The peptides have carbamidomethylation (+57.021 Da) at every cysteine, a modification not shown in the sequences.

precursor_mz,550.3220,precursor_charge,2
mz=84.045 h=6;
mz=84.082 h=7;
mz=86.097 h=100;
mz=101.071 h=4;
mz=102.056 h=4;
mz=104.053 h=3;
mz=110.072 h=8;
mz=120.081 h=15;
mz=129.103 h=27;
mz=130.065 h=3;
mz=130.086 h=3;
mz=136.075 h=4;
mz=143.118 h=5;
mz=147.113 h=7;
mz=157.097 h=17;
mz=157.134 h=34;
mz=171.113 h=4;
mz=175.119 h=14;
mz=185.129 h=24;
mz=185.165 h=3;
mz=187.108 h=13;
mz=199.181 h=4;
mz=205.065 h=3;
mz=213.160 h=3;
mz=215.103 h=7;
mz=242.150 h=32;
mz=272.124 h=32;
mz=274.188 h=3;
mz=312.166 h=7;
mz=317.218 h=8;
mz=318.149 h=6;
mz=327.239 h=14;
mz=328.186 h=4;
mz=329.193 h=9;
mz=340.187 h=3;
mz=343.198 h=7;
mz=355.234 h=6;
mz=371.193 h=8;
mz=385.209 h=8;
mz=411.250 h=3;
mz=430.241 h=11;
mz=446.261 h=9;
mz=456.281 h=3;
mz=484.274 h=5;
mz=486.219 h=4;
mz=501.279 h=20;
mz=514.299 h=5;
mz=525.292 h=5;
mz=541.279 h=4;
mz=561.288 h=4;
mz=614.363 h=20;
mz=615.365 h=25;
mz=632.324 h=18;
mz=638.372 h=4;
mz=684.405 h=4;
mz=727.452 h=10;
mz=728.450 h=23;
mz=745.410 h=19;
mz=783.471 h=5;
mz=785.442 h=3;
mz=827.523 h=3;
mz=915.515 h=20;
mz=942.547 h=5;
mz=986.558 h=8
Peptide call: LAGLIADEGIK [high, 99%]
PTMs: none
Formula: C49H86N12O16
Share of listed intensity explained: 51%
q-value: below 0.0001
From protein: Transcription-repair-coupling factor (mfd, A1B8N3)
Residues: 401-411
Species: Paracoccus denitrificans
Order taken from the database: G9-I10
Fragment annotation: Imm-E-H2O (84.045) | Imm-K-NH3 (84.082) | Imm-L/I (86.097) | Imm-E (102.056) | y1-H2O+ (129.103) | y1-NH3+ (130.086) | internal-GL-CO (143.118) | y1+ (147.113) | a2+ (157.134) | internal-GL (171.113) | b2+ (185.129) | b3+ (242.150) | y3+ (317.218) | a4+ (327.239) | b4+ (355.234) | y4+ (446.261) | y5+ (561.288) | y6+ (632.324) | y7+ (745.410) | y9+ (915.515) | y10+ (986.558)

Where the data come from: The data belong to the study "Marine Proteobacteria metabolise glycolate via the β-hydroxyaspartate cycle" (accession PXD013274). Sample organism: Paracoccus denitrificans PD1222. Sample details: strain: PD1222; material: cells; time: mid-exponential phase; extract: SDS lysate, tryptic peptides (SP3). The proteins underwent trypsin digestion. The experiment used Q Exactive as its mass spectrometer.